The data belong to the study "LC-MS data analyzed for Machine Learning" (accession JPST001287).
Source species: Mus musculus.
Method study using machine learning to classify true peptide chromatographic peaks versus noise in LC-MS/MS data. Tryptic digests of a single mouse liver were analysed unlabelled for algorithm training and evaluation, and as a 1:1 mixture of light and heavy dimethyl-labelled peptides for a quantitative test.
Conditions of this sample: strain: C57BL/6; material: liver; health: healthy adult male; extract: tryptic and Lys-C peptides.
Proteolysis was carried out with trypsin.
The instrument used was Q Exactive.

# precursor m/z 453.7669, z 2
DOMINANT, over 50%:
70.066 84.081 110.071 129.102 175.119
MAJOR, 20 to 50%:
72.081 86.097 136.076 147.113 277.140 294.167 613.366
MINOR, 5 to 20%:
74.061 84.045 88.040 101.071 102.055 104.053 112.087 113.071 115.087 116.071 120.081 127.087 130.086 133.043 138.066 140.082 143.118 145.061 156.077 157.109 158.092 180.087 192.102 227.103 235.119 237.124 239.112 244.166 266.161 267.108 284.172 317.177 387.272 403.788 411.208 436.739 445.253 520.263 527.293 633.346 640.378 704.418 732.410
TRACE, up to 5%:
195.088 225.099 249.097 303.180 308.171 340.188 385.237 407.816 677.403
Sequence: KLM[Oxidation]MLVR (weak, 45%); or KLMM[Oxidation]LVR (very weak, 30%)
Same sequence; the site is what is uncertain.
Neutral mass: 905.519 Da
Fragment ions (best match): y1 (175.119) | y3 (387.272) | b4 (520.263) | b5 (633.346) | b5²⁺ (317.177) | b6 (732.410) | y1-H2O (157.109) | y1-NH3 (158.092) | b5-H2O²⁺ (308.171) | a6 (704.418) | precursor-NH3²⁺ (445.253) | V immonium (72.081) | K-NH3 immonium (84.081) | L/I immonium (86.097) | M immonium (104.053) | R-NH3 immonium (112.087)